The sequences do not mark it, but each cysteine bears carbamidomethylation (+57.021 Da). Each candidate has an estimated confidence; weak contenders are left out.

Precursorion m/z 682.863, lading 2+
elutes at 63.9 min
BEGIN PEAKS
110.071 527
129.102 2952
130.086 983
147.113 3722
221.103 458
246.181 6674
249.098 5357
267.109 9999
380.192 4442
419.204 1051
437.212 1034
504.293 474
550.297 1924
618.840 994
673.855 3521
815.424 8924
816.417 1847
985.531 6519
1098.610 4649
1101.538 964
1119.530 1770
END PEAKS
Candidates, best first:
1) EHLGLPNKDDVK - 99%
Mods: none; Formula: C59H97N17O20; Explained intensity: 95%; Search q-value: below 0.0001; From protein: Phosphomethylpyrimidine synthase (thiC, Q88DA5); Residues: 493-504; Precursor neutral mass: 1363.711 Da; Residues the ladder does not order: E1-H2, P6-D10
Fragment annotation:
- y1, 147.113
- y2, 246.181
- y7, 815.424
- y9, 985.531
- y10, 1098.610
- b2, 267.109
- b3, 380.192
- b4, 437.212
- b5, 550.297
- b10, 1119.530
- y1-H2O, 129.102
- y1-NH3, 130.086
- b2-H2O, 249.098
- b4-H2O, 419.204
- b10-H2O, 1101.538
- precursor-H2O 2+, 673.855
- imm H, 110.071

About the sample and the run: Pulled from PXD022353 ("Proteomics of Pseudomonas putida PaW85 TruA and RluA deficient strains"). This sample is of Pseudomonas putida KT2440 origin. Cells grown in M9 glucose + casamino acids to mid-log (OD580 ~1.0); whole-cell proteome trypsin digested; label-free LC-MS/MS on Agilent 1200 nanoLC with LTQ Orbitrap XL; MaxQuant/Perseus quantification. Recorded for this sample: strain: PaW85 (KT2440 isogenic); material: whole cells; genotype: truA deletion; medium: M9 glucose + casamino acids; time: mid-log phase. Protein digestion was performed with trypsin. The peptides were measured on LTQ Orbitrap XL.